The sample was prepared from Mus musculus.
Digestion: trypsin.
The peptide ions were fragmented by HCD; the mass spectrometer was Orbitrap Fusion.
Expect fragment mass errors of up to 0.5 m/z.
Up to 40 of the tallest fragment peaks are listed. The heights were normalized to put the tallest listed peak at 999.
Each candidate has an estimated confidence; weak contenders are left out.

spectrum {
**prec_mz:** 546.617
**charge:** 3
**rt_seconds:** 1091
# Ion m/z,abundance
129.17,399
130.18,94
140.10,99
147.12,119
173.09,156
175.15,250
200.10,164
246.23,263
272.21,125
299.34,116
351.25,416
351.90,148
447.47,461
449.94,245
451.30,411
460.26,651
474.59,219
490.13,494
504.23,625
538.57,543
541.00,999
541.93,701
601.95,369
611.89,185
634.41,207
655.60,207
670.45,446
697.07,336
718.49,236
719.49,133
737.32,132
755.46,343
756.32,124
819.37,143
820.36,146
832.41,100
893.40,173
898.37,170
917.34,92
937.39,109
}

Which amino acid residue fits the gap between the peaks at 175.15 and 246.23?
They sit 71.08 apart, and that matches alanine (A) (residue mass 71.04).

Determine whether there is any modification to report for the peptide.
The answer is no.

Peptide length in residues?
15 amino acid residues.

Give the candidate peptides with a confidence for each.
KGIHDADAEARVEAR (high, 99%)

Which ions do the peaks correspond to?
175.15 -> y1+; 246.23 -> y2+; 299.34 -> b3+; 351.25 -> y6++; 447.47 -> y12+++; 451.30 -> y8++; 460.26 -> b9-H2O++; 504.23 -> y14+++; 541.00 -> precursor-H2O+++; 601.95 -> y11++; 670.45 -> y12++; 697.07 -> b13++; 737.32 -> b7+; 755.46 -> y14++; 937.39 -> b9+